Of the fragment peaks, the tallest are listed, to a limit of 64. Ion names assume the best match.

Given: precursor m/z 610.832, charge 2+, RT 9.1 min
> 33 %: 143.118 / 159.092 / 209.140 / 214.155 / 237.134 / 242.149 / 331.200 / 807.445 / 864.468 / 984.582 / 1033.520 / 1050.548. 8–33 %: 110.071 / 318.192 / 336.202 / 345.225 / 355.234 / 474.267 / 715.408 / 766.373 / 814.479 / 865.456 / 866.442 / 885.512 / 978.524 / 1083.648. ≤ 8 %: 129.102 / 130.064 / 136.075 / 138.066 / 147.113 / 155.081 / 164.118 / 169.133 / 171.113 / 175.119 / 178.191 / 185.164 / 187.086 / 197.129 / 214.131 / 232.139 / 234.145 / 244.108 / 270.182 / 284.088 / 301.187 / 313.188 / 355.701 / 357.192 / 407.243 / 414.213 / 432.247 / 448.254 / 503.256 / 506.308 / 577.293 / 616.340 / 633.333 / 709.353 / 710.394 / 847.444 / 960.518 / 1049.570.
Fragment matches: 175.119 y1 +R, 232.139 y2 +G, 345.225 y3 +L, 474.267 y4 +E, 710.394 y6 +VH, 355.701 y6²⁺, 807.445 y7 +P, 864.468 y8 +G, 1050.548 y9 +W, 171.113 b2 +GL, 357.192 b3 +W, 414.213 b4 +G, 214.131 y2-H2O, 847.444 y8-NH3, 1033.520 y9-NH3, 143.118 a2, 155.081 int. GP, 169.133 int. PV-CO, 197.129 int. PV, 209.140 int. VH-CO, 237.134 int. VH, 244.108 int. WG, 633.333 int. PVHELG, 110.071 immonium H, 159.092 immonium W
Rank 1: GLWGPVHELGR, confident
Modifications: none; Chemical formula: C56H85N17O14; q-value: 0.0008; Neutral mass: 1219.649 Da

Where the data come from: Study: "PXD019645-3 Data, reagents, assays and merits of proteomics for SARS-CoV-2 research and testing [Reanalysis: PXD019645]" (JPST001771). Experimental condition: material: cells. The enzyme used for digestion was trypsin. The instrument was Orbitrap Fusion Lumos.